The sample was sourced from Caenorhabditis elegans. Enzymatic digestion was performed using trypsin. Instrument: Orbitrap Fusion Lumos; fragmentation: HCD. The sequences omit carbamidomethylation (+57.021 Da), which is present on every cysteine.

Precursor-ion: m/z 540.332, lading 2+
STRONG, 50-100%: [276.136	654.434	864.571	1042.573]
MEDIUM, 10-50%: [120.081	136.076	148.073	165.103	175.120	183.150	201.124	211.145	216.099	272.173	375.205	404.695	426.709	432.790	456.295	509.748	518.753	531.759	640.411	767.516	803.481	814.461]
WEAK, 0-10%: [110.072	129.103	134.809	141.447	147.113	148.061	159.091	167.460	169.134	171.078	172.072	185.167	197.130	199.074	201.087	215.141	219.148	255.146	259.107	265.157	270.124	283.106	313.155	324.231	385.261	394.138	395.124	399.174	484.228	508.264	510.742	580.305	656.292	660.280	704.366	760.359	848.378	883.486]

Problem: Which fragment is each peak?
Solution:
mz,ion
175.120,y(1)
272.173,y(2)
385.261,y(3)
654.434,y(6)
767.516,y(7)
864.571,y(8)
432.790,y(8)^2
216.099,b(2)
313.155,b(3)
255.146,y(2)-NH3
199.074,b(2)-NH3
324.231,int. PIL

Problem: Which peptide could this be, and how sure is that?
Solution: TNPILGVIPR (confidence 0.99)

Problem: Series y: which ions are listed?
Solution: y1, y2, y3, y6, y7 and y8.

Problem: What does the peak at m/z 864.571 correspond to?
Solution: At m/z 864.571: y(8), corresponding to the last 8 residues (PILGVIPR), charge 1+.

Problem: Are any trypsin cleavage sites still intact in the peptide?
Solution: There are none.

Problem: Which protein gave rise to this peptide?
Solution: Cleft lip and palate transmembrane protein 1 homolog (C36B7.6, Q966P8), residues 415 to 424.